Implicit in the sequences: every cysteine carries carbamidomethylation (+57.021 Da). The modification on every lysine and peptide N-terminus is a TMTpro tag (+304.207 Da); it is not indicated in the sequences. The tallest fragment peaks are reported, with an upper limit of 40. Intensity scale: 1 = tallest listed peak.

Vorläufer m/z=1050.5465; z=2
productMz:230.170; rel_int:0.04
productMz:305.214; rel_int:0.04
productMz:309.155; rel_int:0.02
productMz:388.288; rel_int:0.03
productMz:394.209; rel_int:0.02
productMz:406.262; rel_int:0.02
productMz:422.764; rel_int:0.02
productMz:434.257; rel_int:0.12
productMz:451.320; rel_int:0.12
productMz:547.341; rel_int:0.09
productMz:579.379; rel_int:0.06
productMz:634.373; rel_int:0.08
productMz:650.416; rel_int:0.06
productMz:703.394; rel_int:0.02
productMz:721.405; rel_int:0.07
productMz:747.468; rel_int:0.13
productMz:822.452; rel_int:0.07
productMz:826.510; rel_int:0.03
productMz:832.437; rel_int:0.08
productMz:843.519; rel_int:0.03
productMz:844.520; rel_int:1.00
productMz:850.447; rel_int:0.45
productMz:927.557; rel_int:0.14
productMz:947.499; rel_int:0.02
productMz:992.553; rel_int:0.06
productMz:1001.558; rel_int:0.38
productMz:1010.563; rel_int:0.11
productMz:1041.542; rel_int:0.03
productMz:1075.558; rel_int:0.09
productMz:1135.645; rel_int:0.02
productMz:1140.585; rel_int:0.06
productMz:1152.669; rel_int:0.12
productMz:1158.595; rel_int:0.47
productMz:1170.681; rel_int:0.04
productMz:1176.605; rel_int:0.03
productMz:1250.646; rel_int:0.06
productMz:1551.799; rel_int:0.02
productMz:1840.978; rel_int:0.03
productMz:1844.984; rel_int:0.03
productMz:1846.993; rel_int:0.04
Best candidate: ELSSEPQT(+79.97)PPAQK
Posterior probability: 99%
Molecular formula: C76[13C]14H149N18[15N]4O32P
Calculated mass: 2099.0797 Da
Precursor error: -0.6 ppm
Cleavages seen: 12 of 12
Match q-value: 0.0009
Protein: Microtubule-associated protein 1A (MAP1A, P78559)
Location: 497-509
Organism: Homo sapiens
Precursor neutral mass: 2099.078 Da
Peak annotations: 844.520 y(5); 1158.595 b(8)-H3PO4; 850.447 b(5); 1001.558 prec-H3PO4^2; 927.557 y(6)-H3PO4; 747.468 y(4); 434.257 b(1); 451.320 y(1); 1152.669 y(8)-H3PO4; 547.341 b(2); 1075.558 b(7); 634.373 b(3); 832.437 b(5)-H2O; 822.452 a(5); 721.405 b(4); 650.416 y(3); 1250.646 y(8); 579.379 y(2); 305.214 tag ion; 1041.542 prec-H2O^2; 406.262 a(1); 703.394 b(4)-H2O; 947.499 b(6); 1551.799 b(12)-H3PO4; 394.209 internal PPAQ

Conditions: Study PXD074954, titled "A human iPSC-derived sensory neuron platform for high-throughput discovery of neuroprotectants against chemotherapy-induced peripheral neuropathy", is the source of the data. The sample material stems from Homo sapiens. Recorded for this sample: run type: fraction series; extract: Fe-NTA phosphopeptide enrichment; fraction: 2. Enzymatic digestion was performed using trypsin. MS instrument: Orbitrap Ascend | fragmentation: HCD.